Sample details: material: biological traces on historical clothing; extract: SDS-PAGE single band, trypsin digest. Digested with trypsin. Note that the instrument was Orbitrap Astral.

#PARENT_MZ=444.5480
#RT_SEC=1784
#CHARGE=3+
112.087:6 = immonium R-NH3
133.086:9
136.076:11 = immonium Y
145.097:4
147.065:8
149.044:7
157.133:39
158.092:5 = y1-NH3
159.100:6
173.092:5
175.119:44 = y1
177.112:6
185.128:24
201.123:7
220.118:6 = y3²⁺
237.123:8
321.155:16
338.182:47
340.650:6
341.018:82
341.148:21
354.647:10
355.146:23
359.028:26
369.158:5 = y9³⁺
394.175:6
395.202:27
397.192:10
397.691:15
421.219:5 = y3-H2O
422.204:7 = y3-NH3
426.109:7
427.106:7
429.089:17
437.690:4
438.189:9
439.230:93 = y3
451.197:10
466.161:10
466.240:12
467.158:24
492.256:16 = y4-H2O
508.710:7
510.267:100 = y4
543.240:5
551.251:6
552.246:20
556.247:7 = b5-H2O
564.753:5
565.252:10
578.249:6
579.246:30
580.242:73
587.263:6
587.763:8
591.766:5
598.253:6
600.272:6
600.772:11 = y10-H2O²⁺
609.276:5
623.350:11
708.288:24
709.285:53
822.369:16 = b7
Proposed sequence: LIDECTFAYTR
ID confidence: 40%
Competing matches: another sequence or form 60%
Observed mass: 1330.622 Da